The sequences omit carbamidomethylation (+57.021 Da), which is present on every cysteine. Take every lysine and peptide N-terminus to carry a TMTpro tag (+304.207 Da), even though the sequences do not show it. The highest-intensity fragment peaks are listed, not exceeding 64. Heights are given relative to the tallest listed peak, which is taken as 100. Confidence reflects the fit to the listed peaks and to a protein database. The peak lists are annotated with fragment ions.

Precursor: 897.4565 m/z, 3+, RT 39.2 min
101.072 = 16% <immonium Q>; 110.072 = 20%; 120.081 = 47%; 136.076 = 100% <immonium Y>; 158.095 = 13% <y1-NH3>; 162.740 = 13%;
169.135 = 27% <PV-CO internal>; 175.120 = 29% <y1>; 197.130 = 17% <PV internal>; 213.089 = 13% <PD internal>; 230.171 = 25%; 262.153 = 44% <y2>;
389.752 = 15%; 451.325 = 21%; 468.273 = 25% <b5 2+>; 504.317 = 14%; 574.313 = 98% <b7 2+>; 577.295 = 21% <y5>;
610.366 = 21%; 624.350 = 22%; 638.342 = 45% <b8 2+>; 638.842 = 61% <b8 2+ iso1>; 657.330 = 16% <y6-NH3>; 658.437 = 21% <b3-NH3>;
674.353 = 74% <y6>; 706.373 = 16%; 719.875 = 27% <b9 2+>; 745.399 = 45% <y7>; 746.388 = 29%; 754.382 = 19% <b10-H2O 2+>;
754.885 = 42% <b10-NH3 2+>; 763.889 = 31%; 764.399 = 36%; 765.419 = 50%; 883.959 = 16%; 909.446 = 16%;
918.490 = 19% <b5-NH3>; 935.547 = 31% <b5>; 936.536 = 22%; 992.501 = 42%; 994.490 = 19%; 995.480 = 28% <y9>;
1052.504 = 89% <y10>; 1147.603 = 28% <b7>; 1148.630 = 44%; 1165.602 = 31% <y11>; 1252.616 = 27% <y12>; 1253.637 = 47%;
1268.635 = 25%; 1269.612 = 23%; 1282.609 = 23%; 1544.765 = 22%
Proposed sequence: RTLMEPDQYSLGSYAPVSESR (0.99)
Modifications: only the fixed ones | Monoisotopic mass: 2689.3342 Da | Precursor mass error: +5.0 ppm | Explained intensity: 60% | Backbone bonds with an ion: 12 of 20 | Protein: Rap guanine nucleotide exchange factor 2 (Rapgef2, Q8CHG7) | Order not fixed by the main ion series: R1-E5, P6-D7, S13-Y14, V17-E19

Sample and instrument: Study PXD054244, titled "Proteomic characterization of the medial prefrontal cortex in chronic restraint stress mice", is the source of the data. Organism: Mus musculus. Chronic restraint stress was used to model depression in mice, and proteins of the medial prefrontal cortex were compared between stressed and control mice by TMT-labelled quantitative proteomics. Differential proteins were analysed for functional enrichment, pointing to synaptic function, autophagy and Wnt2b/beta-catenin signalling. Recorded for this sample: material: medial prefrontal cortex. The digestion used trypsin. For these measurements the instrument was Orbitrap Fusion Lumos.